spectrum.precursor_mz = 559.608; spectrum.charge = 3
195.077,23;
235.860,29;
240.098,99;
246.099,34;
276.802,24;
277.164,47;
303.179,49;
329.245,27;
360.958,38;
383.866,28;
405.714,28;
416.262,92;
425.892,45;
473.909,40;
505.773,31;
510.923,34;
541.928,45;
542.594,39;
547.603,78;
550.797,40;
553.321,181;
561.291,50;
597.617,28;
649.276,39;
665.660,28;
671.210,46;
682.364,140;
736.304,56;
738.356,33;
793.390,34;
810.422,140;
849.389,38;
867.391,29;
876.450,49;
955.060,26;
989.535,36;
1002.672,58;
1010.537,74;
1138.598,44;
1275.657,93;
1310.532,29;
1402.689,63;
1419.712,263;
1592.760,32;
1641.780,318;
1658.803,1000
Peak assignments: y2 +QR at 303.179; y3 +L at 416.262; y4 +H at 553.321; y4++ at 277.164; y5 +E at 682.364; y6 +Q at 810.422; y6++ at 405.714; y8 +SL at 1010.537; y8++ at 505.773; y9 +Q at 1138.598; y10 +H at 1275.657; y12 +GS at 1419.712; y12+++ at 473.909; b8 at 867.391; y6-NH3 at 793.390; y9-NH3++ at 561.291; y12-NH3 at 1402.689; b2-H2O at 240.098; b6-H2O at 649.276; b7-H2O at 736.304; b8-H2O at 849.389
Putative IDs:
- EQGSHQSLQEHLQR (0.99)
Molecular formula: C68H109N25O25; Monoisotopic mass: 1675.8026 Da; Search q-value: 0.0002; Source protein: Serine/threonine-protein kinase CBK1 (CBK1, P53894); Position in protein: 60-73; Observed mass: 1675.802 Da; Order not shown by the fragments: E1-Q2, G3-S4, S7-L8, Q13-R14

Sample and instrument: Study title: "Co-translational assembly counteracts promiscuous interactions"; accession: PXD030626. The analysed material came from Saccharomyces cerevisiae. Recorded for this sample: material: affinity pull-down eluate. Peptides were produced with trypsin as the protease. The instrument used was Orbitrap Fusion Lumos. Multiply charged fragments may be listed at their singly charged m/z, since the data were charge-deconvoluted.